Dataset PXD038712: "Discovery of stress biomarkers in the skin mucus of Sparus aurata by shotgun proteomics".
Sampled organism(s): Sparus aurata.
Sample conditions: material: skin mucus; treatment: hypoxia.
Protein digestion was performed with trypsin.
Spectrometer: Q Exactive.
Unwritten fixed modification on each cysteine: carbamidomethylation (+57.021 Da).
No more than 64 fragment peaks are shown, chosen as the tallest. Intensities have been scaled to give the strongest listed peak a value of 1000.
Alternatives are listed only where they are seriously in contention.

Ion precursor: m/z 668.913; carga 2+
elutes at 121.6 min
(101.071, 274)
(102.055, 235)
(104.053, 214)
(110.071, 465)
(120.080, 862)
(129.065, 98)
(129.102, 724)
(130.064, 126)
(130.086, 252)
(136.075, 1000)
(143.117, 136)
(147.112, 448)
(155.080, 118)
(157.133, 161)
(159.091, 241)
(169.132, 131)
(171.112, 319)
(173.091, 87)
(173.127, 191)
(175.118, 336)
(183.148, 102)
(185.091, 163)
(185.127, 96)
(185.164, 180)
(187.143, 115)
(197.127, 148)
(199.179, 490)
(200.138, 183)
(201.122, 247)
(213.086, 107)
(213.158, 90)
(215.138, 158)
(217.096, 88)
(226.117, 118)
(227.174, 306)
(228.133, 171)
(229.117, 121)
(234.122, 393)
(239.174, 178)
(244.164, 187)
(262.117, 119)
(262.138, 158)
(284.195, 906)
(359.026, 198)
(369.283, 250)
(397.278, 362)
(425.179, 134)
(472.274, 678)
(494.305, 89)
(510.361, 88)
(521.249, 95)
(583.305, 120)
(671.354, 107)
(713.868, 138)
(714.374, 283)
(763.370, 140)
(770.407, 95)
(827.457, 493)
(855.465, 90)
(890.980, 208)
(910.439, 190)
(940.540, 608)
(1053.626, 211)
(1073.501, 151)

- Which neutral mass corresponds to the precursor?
  Result 1335.811 Da; calc: (m/z − 1.00728) × 2.

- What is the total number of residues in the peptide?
  A total of 12 residues.

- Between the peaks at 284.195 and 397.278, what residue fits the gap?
  Gap of 113.083 observed, consistent with residue mass 113.084 for leucine or isoleucine (L/I).

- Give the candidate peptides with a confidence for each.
  1. IGLIILNQPLDK | 99%

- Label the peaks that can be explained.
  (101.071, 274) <Q immonium>
(102.055, 235) <unassigned>
(104.053, 214) <unassigned>
(110.071, 465) <unassigned>
(120.080, 862) <unassigned>
(129.065, 98) <unassigned>
(129.102, 724) <y1-H2O>
(130.064, 126) <unassigned>
(130.086, 252) <y1-NH3>
(136.075, 1000) <unassigned>
(143.117, 136) <a2>
(147.112, 448) <y1>
(155.080, 118) <unassigned>
(157.133, 161) <unassigned>
(159.091, 241) <unassigned>
(169.132, 131) <unassigned>
(171.112, 319) <b2>
(173.091, 87) <unassigned>
(173.127, 191) <unassigned>
(175.118, 336) <unassigned>
(183.148, 102) <unassigned>
(185.091, 163) <unassigned>
(185.127, 96) <unassigned>
(185.164, 180) <unassigned>
(187.143, 115) <unassigned>
(197.127, 148) <unassigned>
(199.179, 490) <unassigned>
(200.138, 183) <unassigned>
(201.122, 247) <unassigned>
(213.086, 107) <unassigned>
(213.158, 90) <unassigned>
(215.138, 158) <unassigned>
(217.096, 88) <unassigned>
(226.117, 118) <unassigned>
(227.174, 306) <unassigned>
(228.133, 171) <unassigned>
(229.117, 121) <unassigned>
(234.122, 393) <unassigned>
(239.174, 178) <unassigned>
(244.164, 187) <unassigned>
(262.117, 119) <unassigned>
(262.138, 158) <y2>
(284.195, 906) <b3>
(359.026, 198) <unassigned>
(369.283, 250) <a4>
(397.278, 362) <b4>
(425.179, 134) <unassigned>
(472.274, 678) <y4>
(494.305, 89) <unassigned>
(510.361, 88) <b5>
(521.249, 95) <unassigned>
(583.305, 120) <y5-NH3>
(671.354, 107) <unassigned>
(713.868, 138) <unassigned>
(714.374, 283) <y6>
(763.370, 140) <unassigned>
(770.407, 95) <unassigned>
(827.457, 493) <y7>
(855.465, 90) <unassigned>
(890.980, 208) <unassigned>
(910.439, 190) <unassigned>
(940.540, 608) <y8>
(1053.626, 211) <y9>
(1073.501, 151) <unassigned>

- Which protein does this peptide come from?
  Thiamine pyrophosphokinase (tpk1, A0A671VXF1), residues 19 to 30.

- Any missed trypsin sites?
  None were missed.

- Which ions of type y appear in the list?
  y1, y2, y4, y6, y7, y8 and y9.